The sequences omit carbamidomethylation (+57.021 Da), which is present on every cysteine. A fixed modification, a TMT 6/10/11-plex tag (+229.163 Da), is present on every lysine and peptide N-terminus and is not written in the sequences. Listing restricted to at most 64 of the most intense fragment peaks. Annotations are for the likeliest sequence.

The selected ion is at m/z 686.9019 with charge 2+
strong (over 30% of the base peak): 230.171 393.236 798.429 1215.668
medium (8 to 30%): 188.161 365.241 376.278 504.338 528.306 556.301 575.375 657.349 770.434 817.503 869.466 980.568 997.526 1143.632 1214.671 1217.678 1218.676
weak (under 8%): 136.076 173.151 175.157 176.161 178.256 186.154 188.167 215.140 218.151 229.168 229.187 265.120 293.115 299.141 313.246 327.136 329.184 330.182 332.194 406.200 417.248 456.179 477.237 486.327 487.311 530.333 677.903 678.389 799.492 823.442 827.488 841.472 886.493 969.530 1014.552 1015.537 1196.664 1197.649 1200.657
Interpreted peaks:
230.171 whole tag
393.236 b1
798.429 b4
575.375 y3
869.466 b5
376.278 y1
365.241 a1
504.338 y2
556.301 b2
980.568 y6
657.349 a3
817.503 y5
997.526 b6
528.306 a2
770.434 a4
293.115 internal YE
136.076 imm(Y)
487.311 y2-NH3
969.530 a6
406.200 internal YEL
841.472 a5
265.120 internal YE-CO
799.492 y5-H2O
486.327 y2-H2O
678.389 p-NH3++
677.903 p-H2O++
477.237 internal YELA
Ranking:
* YYELAQK - 0.98
Molecular formula: C59[13C]8H103N11[15N]2O17; Calculated monoisotopic mass: 1371.7804 Da; Precursor mass error: +6.4 ppm; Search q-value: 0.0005; Species: Desulfitobacterium hafniense; Neutral mass: 1371.789 Da

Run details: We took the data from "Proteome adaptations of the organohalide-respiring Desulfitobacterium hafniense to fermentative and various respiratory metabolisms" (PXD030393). The biological material was derived from Desulfitobacterium hafniense DCB-2. Sample details: strain: DCB-2; material: cells; extract: OFF-Gel peptide fraction; fraction: 07. The proteins underwent trypsin digestion. For these measurements the instrument was Orbitrap Fusion Lumos and fragmentation was done by HCD.